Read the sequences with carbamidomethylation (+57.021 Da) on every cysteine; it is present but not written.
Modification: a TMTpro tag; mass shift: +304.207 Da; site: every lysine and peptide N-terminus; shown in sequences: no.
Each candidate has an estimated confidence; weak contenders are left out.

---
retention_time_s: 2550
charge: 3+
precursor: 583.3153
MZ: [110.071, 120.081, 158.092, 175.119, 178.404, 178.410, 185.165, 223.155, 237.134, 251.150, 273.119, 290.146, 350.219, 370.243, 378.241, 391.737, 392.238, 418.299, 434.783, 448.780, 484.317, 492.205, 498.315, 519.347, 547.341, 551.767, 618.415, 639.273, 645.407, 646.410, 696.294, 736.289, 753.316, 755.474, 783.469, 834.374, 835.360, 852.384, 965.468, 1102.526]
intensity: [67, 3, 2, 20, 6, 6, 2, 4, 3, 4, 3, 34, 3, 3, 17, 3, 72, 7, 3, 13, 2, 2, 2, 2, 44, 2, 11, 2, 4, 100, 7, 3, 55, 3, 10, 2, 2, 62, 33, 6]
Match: LEVHLVGGFSDDR (very strong, 99%)
PTMs: only the fixed ones; Calculated monoisotopic mass: 1746.9225 Da; Taxon: Homo sapiens; Neutral mass: 1746.924 Da; Order not shown by the fragments: S10-D11
Peak annotations:
mz,ion
175.12,y(1)+
290.15,y(2)+
492.21,y(4)+
639.27,y(5)+
696.29,y(6)+
753.32,y(7)+
852.38,y(8)+
965.47,y(9)+
1102.53,y(10)+
551.77,y(10)++
418.30,b(1)+
547.34,b(2)+
646.41,b(3)+
783.47,b(4)+
392.24,b(4)++
448.78,b(5)++
498.32,b(6)++
158.09,y(1)-NH3+
273.12,y(2)-NH3+
736.29,y(7)-NH3+
834.37,y(8)-H2O+
835.36,y(8)-NH3+
519.35,a(2)+
618.42,a(3)+
755.47,a(4)+
223.16,int. HL-CO
237.13,int. VH
251.15,int. HL
350.22,int. VHL
110.07,imm. H
120.08,imm. F

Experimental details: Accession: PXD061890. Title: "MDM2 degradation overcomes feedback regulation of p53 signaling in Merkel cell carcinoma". Organism: Homo sapiens. Proteins were cut into peptides with trypsin. Acquisition: HCD on Orbitrap Fusion Lumos.